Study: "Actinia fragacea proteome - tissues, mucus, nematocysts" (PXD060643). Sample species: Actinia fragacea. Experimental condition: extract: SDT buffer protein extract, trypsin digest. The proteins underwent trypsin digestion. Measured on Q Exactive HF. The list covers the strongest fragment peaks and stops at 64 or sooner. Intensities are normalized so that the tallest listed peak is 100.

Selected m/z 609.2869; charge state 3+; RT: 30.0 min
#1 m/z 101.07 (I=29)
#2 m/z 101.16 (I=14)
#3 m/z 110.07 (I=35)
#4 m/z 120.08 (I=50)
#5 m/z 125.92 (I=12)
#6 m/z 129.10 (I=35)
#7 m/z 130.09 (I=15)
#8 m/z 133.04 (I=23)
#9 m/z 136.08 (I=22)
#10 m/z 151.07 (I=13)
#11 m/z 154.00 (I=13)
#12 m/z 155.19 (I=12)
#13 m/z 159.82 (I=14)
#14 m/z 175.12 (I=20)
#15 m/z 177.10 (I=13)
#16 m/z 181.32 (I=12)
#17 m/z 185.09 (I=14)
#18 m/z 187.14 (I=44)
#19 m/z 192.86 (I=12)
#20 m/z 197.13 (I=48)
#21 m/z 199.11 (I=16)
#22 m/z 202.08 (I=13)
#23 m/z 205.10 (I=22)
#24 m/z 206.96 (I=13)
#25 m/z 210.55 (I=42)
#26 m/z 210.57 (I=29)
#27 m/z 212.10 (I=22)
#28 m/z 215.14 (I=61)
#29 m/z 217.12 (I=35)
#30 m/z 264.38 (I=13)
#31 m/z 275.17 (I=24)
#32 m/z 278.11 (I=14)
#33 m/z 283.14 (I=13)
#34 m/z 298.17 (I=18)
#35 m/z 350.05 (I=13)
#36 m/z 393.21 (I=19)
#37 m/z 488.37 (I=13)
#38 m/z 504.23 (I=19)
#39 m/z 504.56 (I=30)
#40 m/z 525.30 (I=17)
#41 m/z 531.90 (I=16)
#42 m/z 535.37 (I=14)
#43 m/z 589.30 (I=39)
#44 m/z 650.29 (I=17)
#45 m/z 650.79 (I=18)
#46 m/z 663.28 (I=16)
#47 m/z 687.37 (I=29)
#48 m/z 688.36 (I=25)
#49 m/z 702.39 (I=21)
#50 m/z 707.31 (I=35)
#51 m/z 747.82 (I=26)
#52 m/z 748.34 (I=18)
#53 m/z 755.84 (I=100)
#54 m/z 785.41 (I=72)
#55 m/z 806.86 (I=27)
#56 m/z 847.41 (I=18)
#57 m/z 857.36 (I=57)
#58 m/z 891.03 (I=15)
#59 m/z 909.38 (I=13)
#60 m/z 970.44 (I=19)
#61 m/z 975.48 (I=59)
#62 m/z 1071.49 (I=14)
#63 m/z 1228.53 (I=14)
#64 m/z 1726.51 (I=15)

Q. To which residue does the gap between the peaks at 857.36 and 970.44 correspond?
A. It works out to 113.08, which fits leucine or isoleucine (L/I) (residue mass 113.08).

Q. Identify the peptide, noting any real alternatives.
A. ITTPNAEELGHC(cam)DNVR - 0.99

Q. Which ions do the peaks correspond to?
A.
y13++: 755.84
b2: 215.14
y7: 857.36
b2-H2O: 197.13
a2: 187.14
imm H: 110.07
y12++: 707.31
y13+++ isotope: 504.56
imm C(cam): 133.04
y1: 175.12
y13+++: 504.23
y8: 970.44
b3-H2O: 298.17
y11++ isotope: 650.79
y11++: 650.29
y5: 663.28
y10: 1228.53
internal-PNA: 283.14